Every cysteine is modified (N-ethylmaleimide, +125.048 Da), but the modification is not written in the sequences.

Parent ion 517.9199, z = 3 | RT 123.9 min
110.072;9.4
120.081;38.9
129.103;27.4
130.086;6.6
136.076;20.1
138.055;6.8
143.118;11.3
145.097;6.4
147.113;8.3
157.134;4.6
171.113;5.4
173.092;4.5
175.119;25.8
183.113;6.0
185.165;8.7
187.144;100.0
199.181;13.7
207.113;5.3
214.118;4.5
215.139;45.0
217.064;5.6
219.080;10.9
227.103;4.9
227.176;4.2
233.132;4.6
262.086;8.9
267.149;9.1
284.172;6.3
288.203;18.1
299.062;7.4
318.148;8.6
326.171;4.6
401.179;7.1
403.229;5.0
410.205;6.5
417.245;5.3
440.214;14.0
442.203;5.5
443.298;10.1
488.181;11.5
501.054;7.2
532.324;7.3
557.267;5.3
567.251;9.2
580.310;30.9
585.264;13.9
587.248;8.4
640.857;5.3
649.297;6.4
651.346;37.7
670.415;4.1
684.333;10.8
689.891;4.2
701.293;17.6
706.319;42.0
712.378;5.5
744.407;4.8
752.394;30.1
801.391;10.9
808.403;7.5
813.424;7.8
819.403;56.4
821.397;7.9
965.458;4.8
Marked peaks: 175.12 [y1], 288.20 [y2], 417.25 [y3], 580.31 [y4], 651.35 [y5], 752.39 [y6], 262.09 [b2], 488.18 [b4], 587.25 [b5], 701.29 [b6], 326.17 [int PEV], 440.21 [int NPEV], 136.08 [immonium Y]
Candidate: M(+15.99)NPEVNVTAYELR, 0.99
Modified residues: oxidation on M1
Formula: C66H106N18O23S
Precursor error: -1.3 ppm
Bonds covered: 10 of 12
Organism: Drosophila melanogaster
Measured neutral mass: 1550.738 Da
Likely co-fragmented peptide: RDEPSVVAM(+15.99)VYPFTGDHK/4 at m/z 516.75, with 147.11 [y1], 284.17 [y2], 401.18 [b3], 557.27 [y5], 585.26 [b5], 684.33 [b6], 801.39 [y7]

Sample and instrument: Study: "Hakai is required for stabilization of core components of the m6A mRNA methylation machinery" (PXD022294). Sample organism: Drosophila melanogaster. Sample conditions: strain: S2R+; material: cells; genotype: control knockdown (lacZ dsRNA). Proteolytic enzyme: trypsin. The instrument was Q Exactive Plus, and the fragmentation method was HCD.